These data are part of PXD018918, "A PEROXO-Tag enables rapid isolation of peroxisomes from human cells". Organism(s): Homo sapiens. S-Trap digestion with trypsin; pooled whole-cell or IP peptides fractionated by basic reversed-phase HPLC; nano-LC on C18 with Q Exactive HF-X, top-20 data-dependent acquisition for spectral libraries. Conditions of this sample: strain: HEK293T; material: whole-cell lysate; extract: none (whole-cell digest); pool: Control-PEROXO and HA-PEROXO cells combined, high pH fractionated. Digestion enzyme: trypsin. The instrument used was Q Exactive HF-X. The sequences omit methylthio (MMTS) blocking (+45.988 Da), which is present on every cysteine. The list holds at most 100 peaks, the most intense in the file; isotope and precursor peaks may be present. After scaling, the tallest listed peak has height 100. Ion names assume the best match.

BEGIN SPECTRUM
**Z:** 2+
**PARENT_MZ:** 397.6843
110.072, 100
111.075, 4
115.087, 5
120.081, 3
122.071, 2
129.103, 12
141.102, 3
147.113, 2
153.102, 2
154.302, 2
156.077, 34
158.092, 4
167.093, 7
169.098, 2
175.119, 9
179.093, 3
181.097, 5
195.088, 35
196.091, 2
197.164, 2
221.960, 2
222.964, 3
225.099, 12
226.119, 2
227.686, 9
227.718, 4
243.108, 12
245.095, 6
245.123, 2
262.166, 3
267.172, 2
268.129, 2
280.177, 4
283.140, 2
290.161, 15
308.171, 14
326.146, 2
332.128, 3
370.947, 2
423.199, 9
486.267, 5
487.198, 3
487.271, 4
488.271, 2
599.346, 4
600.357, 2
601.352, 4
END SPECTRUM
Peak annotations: 156.08 (y1 +H), 243.11 (y2 +S), 487.20 (y4 +PM[Oxidation]), 195.09 (b2 +HG), 308.17 (b3 +I), 225.10 (y2-18), 326.15 (y3-64), 423.20 (y4-64), 290.16 (b3-18), 167.09 (a2), 280.18 (a3), 245.10 (internal PM[Oxidation]), 332.13 (internal PM[Oxidation]S), 110.07 (Imm-H), 111.08 (Imm-H iso1), 196.09 (b2 iso1)
Peptide: HGIPM[Oxidation]SH - probable
Mods: oxidation on M5
Error: -0.1 ppm
Matched intensity: 70%
Cleavages seen: 4 of 6
Precursor neutral mass: 793.354 Da
Order not fixed by the main ion series: H1-G2, P4-M5